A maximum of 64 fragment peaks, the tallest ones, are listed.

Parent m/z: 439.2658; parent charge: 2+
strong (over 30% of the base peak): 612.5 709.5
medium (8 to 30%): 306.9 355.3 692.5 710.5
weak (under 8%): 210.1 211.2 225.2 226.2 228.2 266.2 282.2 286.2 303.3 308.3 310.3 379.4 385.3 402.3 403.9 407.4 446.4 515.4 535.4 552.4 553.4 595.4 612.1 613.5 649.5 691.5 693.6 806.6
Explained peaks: y6+ at 709.5, y5+ at 612.5, y6++ at 355.3, y6+ M+1 at 710.5, y6-NH3+ at 692.5, y5++ at 306.9, y7++ at 403.9, y4+ at 515.4, y5+ M+1 at 613.5, y3+ at 402.3, y5-NH3+ at 595.4, y6-H2O+ at 691.5, b3+ at 266.2, y2-NH3+ at 286.2, y7+ at 806.6, y2+ at 303.3, y6-NH3+ M+1 at 693.6
First choice: APPPLVQR - confident
Calculated monoisotopic mass: 876.5181 Da | Error: -1.2 ppm | Bonds covered: 6 of 7 | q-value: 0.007 | Protein's organism: Homo sapiens | Observed mass: 876.517 Da

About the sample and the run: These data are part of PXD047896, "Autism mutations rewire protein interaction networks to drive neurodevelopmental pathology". The sample material stems from Homo sapiens. Strep-tag affinity purification on MagStrep beads (KingFisher), on-bead reduction, alkylation and trypsin digestion, C18 desalting; NPC lysates processed by SP3 with Lys-C/trypsin; label-free LC-MS/MS on Orbitrap Fusion Lumos. Recorded for this sample: method: Orbitrap Fusion Lumos, label-free. Cleavage enzyme: trypsin. The data were collected using HCD fragmentation. Fragment m/z values are accurate only to about 0.5.